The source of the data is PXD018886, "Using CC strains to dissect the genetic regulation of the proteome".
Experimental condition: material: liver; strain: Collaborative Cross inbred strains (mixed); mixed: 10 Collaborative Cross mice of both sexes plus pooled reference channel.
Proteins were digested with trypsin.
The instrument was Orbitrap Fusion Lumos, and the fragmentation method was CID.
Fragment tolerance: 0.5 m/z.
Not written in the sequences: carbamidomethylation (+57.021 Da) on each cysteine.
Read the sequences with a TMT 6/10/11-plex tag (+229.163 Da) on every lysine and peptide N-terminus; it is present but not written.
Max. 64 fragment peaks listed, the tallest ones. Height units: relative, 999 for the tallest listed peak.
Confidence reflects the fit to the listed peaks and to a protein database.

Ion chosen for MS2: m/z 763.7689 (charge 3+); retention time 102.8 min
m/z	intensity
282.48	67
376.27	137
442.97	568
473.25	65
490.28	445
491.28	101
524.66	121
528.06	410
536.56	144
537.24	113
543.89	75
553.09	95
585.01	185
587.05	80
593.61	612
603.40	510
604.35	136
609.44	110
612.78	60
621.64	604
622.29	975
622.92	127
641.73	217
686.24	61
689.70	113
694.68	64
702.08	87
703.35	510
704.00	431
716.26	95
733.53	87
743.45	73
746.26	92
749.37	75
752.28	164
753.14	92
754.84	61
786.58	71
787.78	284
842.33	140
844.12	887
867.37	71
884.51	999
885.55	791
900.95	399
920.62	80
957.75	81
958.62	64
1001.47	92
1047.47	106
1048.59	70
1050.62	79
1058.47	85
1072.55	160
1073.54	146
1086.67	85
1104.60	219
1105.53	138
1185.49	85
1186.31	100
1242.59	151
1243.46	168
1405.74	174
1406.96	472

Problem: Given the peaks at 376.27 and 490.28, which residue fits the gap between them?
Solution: The match is asparagine (N): gap 114.01, residue mass 114.04.

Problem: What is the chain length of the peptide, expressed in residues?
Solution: Length: 16 residues.

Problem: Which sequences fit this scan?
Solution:
1) SPWIETEIGYPAIINK - firm, 99%

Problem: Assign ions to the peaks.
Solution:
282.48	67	unassigned
376.27	137	y1
442.97	568	y6 2+
473.25	65	y2-NH3
490.28	445	y2
491.28	101	y2 iso1
524.66	121	unassigned
528.06	410	unassigned
536.56	144	unassigned
537.24	113	unassigned
543.89	75	y8-H2O 2+
553.09	95	y8 2+
585.01	185	unassigned
587.05	80	unassigned
593.61	612	b8 2+
603.40	510	y3
604.35	136	y3 iso1
609.44	110	y9 2+
612.78	60	b9-H2O 2+
621.64	604	unassigned
622.29	975	b9 2+
622.92	127	unassigned
641.73	217	unassigned
686.24	61	unassigned
689.70	113	unassigned
694.68	64	unassigned
702.08	87	unassigned
703.35	510	b10 2+
704.00	431	unassigned
716.26	95	unassigned
733.53	87	unassigned
743.45	73	unassigned
746.26	92	unassigned
749.37	75	unassigned
752.28	164	b11 2+
753.14	92	unassigned
754.84	61	unassigned
786.58	71	unassigned
787.78	284	b12 2+
842.33	140	b5
844.12	887	b13 2+
867.37	71	unassigned
884.51	999	y6
885.55	791	unassigned
900.95	399	b14 2+
920.62	80	unassigned
957.75	81	b15 2+
958.62	64	unassigned
1001.47	92	unassigned
1047.47	106	unassigned
1048.59	70	unassigned
1050.62	79	unassigned
1058.47	85	unassigned
1072.55	160	b7
1073.54	146	unassigned
1086.67	85	unassigned
1104.60	219	y8
1105.53	138	y8 iso1
1185.49	85	b8
1186.31	100	unassigned
1242.59	151	b9
1243.46	168	unassigned
1405.74	174	b10
1406.96	472	unassigned

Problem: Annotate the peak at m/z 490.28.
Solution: The peak at m/z 490.28 is assigned to y2, which represents the last 2 residues (NK), charge 1+.